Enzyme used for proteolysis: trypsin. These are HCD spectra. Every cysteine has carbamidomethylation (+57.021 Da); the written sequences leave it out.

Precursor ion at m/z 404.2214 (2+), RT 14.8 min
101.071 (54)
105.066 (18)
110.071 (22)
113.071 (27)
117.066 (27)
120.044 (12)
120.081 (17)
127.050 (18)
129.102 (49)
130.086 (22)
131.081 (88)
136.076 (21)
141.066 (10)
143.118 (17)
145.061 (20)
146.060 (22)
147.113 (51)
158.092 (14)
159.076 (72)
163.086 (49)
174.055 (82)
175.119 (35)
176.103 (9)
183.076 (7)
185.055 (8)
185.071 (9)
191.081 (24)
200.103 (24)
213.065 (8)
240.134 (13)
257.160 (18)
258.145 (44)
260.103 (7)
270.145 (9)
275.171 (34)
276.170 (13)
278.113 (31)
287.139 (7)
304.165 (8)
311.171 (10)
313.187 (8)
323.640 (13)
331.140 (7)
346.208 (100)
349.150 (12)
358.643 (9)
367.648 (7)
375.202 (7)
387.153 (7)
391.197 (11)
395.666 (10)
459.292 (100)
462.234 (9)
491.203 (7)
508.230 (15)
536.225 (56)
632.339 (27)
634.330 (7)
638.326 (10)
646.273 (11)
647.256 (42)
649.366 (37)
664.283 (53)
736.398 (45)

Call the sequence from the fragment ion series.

Precursor m/z 404.2214 at 2+ works out to 806.428 Da neutral mass.

y series, C-terminal end first, starting from the mass of water plus a proton (19.018):
y1 147.113: +128.095 = K
y2 275.171: +128.058 = Q
y3 346.208: +71.037 = A
y4 459.292: +113.084 = L/I
y5 649.366: +190.074 = W(+3.99)
y6 736.398: +87.032 = S
Mass difference, last y ion to MH+: 71.04 = A

b ladder, read from the N-terminal end, beginning with a proton (1.007):
b2 159.076: +158.069 = a gap consistent with A + S, or G + T
b3 349.150: +190.074 = W(+3.99)
b4 462.234: +113.084 = L/I
Last b -> MH+ - H2O (whole peptide): 327.19 = a stretch of undetermined residues

The spectrum is assigned to ASW[Trp->Kynurenin]IAQK, calculated mass 806.429 Da. The masses do not tell L from I, so that choice is not read from the ladders.

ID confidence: strong
Annotation: 147.113 [y1 +K]; 275.171 [y2 +Q]; 346.208 [y3 +A]; 459.292 [y4 +I]; 649.366 [y5 +W[Trp->Kynurenin]]; 736.398 [y6 +S]; 159.076 [b2 +AS]; 349.150 [b3 +W[Trp->Kynurenin]]; 462.234 [b4 +I]; 129.102 [y1-H2O]; 130.086 [y1-NH3]; 257.160 [y2-H2O]; 258.145 [y2-NH3]; 632.339 [y5-NH3]; 141.066 [b2-H2O]; 331.140 [b3-H2O]; 131.081 [a2]; 200.103 [internal-AQ]; 260.103 [internal-SW[Trp->Kynurenin]-H2O]; 276.170 [internal-W[Trp->Kynurenin]I-CO]; 278.113 [internal-SW[Trp->Kynurenin]]; 304.165 [internal-W[Trp->Kynurenin]I]; 313.187 [internal-IAQ]; 375.202 [internal-W[Trp->Kynurenin]IA]; 391.197 [internal-SW[Trp->Kynurenin]I]; 101.071 [imm Q]